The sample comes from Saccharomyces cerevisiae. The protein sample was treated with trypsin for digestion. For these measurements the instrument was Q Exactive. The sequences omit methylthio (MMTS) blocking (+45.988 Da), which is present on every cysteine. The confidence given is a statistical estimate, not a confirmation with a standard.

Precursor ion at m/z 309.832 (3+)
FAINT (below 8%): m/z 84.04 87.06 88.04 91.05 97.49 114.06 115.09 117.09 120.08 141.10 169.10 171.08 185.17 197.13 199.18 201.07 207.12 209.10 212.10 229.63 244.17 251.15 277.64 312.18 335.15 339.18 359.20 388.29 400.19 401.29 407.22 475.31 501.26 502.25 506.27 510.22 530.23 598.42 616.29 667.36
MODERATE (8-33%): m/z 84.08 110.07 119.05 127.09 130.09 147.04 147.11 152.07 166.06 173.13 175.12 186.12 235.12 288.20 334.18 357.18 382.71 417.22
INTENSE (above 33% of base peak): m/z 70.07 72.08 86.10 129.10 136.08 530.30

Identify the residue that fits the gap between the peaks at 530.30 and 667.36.
Measured gap 137.06 versus residue mass 137.06: a match to histidine (H).

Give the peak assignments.
70.07 (immonium P) | 84.04 (immonium Q-NH3) | 86.10 (immonium L/I) | 87.06 (immonium N) | 110.07 (immonium H) | 136.08 (immonium Y) | 175.12 (y1) | 207.12 (int(PH-CO)) | 235.12 (int(PH)) | 251.15 (int(HL)) | 334.18 (y5++) | 382.71 (y6++) | 400.19 (y3-NH3) | 417.22 (y3) | 530.30 (y4) | 667.36 (y5)

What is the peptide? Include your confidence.
YPHLQNR
How sure: 98%

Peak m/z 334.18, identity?
m/z 334.18 corresponds to y5++, i.e. the last 5 residues (HLQNR), charge 2+.

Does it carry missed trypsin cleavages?
None present.